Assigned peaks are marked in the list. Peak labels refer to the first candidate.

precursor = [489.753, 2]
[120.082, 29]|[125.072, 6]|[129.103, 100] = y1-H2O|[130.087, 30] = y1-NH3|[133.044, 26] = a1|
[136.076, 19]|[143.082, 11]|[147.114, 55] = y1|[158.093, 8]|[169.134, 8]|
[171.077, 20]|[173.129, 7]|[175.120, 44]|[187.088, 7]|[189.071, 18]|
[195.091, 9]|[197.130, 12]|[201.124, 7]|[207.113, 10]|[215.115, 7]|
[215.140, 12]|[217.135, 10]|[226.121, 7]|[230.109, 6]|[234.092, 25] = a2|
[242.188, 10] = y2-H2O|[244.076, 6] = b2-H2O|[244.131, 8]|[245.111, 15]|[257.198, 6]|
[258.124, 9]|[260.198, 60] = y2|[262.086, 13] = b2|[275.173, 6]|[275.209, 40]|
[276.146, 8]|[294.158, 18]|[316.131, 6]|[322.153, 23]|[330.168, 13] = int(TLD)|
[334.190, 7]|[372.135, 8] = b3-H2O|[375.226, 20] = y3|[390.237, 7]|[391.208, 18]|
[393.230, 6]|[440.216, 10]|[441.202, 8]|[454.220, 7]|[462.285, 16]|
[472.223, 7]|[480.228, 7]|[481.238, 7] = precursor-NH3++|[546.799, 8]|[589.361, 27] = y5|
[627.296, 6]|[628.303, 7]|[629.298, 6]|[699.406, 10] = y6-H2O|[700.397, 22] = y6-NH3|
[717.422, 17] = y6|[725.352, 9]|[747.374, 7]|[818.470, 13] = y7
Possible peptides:
1. C[Carbamidomethyl]TQTLDLK	99%
PTMs: carbamidomethylation on C1
Chemical formula: C40H71N11O15S
Bonds covered: 6 of 7
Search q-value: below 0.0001
Precursor neutral mass: 977.491 Da
Residues whose order the peaks leave open: T4-L5

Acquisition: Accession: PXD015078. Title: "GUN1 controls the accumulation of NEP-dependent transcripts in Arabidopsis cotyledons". The specimen is from Arabidopsis thaliana. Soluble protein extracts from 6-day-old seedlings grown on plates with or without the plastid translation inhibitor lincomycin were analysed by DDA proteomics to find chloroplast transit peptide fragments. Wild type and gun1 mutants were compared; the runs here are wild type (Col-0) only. Experimental condition: strain: Col-0; genotype: wild type; material: seedlings (cotyledons); treatment: lincomycin; time: 6 days after sowing; extract: soluble protein fraction. enzyme=trypsin. The mass spectrometer was Q Exactive.